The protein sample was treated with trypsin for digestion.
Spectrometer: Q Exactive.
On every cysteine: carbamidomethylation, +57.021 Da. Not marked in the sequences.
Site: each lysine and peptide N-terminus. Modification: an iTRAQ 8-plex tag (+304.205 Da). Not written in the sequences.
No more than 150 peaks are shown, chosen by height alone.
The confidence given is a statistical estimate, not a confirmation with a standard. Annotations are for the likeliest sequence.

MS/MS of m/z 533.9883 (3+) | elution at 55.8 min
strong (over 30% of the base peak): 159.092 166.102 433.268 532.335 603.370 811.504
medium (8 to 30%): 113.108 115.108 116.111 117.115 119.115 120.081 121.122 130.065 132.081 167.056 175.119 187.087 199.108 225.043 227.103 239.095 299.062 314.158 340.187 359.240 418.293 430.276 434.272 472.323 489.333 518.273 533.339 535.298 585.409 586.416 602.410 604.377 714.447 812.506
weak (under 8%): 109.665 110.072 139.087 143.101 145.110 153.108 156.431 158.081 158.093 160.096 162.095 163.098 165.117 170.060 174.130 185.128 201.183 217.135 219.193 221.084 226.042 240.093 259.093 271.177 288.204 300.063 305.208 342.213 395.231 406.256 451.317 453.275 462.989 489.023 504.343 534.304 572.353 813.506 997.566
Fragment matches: immonium W = 159.092, b1 = 433.268, y7 = 811.504, b3 = 603.370, b2 = 532.335, internal-PE = 227.103, y1 = 175.119, reporter ion = 117.115, y5 = 585.409, reporter ion = 115.108, y7 M+1 = 812.506, reporter ion = 121.122, reporter ion = 116.111, reporter ion = 113.108, internal-PE-CO = 199.108, y4 = 472.323, y6 = 714.447, internal-PEL = 340.187, reporter ion = 119.115, b3 M+1 = 604.377, y3 = 359.240, y5 M+1 = 586.416, b1 M+1 = 434.272, b2 M+1 = 533.339, a2 = 504.343, y2-NH3 = 271.177, y3-NH3 = 342.213, immonium W M+1 = 160.096, y8 = 997.566, y2 = 288.204, y7 2+ = 406.256, y1-NH3 = 158.093, y7 M+2 = 813.506, internal-IA = 185.128
First choice: QVAWPELIAIR
How sure: 0.99
Other candidates: none in contention
Theoretical neutral mass: 1598.9451 Da
Precursor mass error: -1.3 ppm
Matched intensity: 64%
Bond coverage: 10 of 10
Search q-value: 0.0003
Neutral mass: 1598.943 Da
Residues the ladder does not order: none